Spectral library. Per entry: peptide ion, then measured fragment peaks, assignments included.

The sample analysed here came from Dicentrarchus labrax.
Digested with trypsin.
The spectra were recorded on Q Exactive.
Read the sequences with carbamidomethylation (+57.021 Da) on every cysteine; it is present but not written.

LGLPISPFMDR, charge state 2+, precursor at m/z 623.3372
86.097 : 999 L/I immonium
92.482 : 77
104.053 : 85 M immonium
110.072 : 72
120.081 : 289 F immonium
121.830 : 40
129.102 : 56
133.043 : 77
136.076 : 181
143.118 : 94 a2
147.113 : 65
159.092 : 82
169.133 : 40
171.113 : 117 b2
173.128 : 43
175.119 : 206 y1
183.149 : 377 internal LP-CO
185.129 : 41
196.769 : 48
197.128 : 52
199.180 : 76
211.144 : 91 internal LP
219.149 : 86
223.154 : 41
247.144 : 42
298.176 : 131 internal PIS
331.143 : 54
376.672 : 45 y6++
481.741 : 71 y8++
503.271 : 60
632.315 : 97
665.306 : 212 y5
685.380 : 45
703.352 : 99
752.339 : 378 y6
816.436 : 42
817.441 : 49
865.422 : 106 y7
962.476 : 228 y8
1132.588 : 43 y10
Confidence: 99%

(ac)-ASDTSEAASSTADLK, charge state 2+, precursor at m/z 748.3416
114.913 : 230
129.102 : 398 y1-H2O
147.113 : 236 y1
154.026 : 260
171.076 : 226
189.086 : 237
196.769 : 333
215.981 : 259
258.930 : 240
282.649 : 245
291.294 : 273
298.103 : 327 b3-H2O
308.742 : 237
316.114 : 365 b3
349.603 : 239
399.313 : 269
417.158 : 365 b4
441.205 : 267
486.180 : 336 b5-H2O
518.307 : 466
519.311 : 999
547.306 : 401 y5
608.685 : 259
662.048 : 258
721.369 : 527 y7
787.051 : 277
792.407 : 677 y8
863.446 : 331 y9
1040.410 : 248
1059.359 : 264
Confidence: 99%

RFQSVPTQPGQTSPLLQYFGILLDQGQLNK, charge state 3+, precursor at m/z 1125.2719
261.156 : 141 y2
283.140 : 184 internal QPG
298.212 : 89
309.156 : 98 internal PTQ-H2O
327.166 : 89 internal PTQ
374.240 : 106 y3
452.288 : 90 internal PLLQ
453.209 : 73
519.267 : 121 b4
559.321 : 221 y5
590.341 : 358 a5
618.336 : 958 b5
670.353 : 112 y6-NH3
683.420 : 104
687.380 : 235 y6
802.406 : 311 y7
816.429 : 89
900.466 : 137
915.490 : 356 y8
922.502 : 85
944.495 : 999 b8
1028.574 : 467 y9
1141.659 : 144 y10
1194.585 : 110
1198.681 : 418 y11
1226.620 : 91 b11
1248.662 : 78
1327.672 : 107 b12
1345.748 : 298 y12
1386.715 : 111 a13
1414.712 : 236 b13
1463.775 : 115
1508.812 : 228 y13
1509.812 : 238 y13 isotope
1620.851 : 85
1636.864 : 86 y14
1637.882 : 110
1737.930 : 77 b16
1749.943 : 91 y15
1960.101 : 107 y17
Confidence: 99%

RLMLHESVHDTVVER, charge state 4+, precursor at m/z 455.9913
129.102 : 93
155.081 : 88
173.129 : 78
175.119 : 354 y1
183.149 : 56
217.081 : 56 internal ES
217.134 : 181
245.129 : 92
270.193 : 87 b2
304.161 : 125 y2
312.194 : 107
315.112 : 82
319.173 : 65
326.191 : 140 b5++
368.531 : 96 b9+++
382.662 : 937
386.204 : 65 y3-NH3
401.232 : 168 b3
403.229 : 457 y3
407.206 : 95
425.224 : 244 b7-H2O++
428.220 : 132 y7++
434.229 : 209 b7++
450.212 : 194
469.766 : 81
474.755 : 72 b8-H2O++
484.261 : 68
486.324 : 245 a4
502.299 : 287 y4
514.317 : 474 b4
603.346 : 276 y5
610.242 : 182
632.304 : 56
667.265 : 999
718.371 : 283 y6
764.316 : 339
787.060 : 56
939.527 : 97
967.528 : 65
1623.294 : 65
Confidence: 99%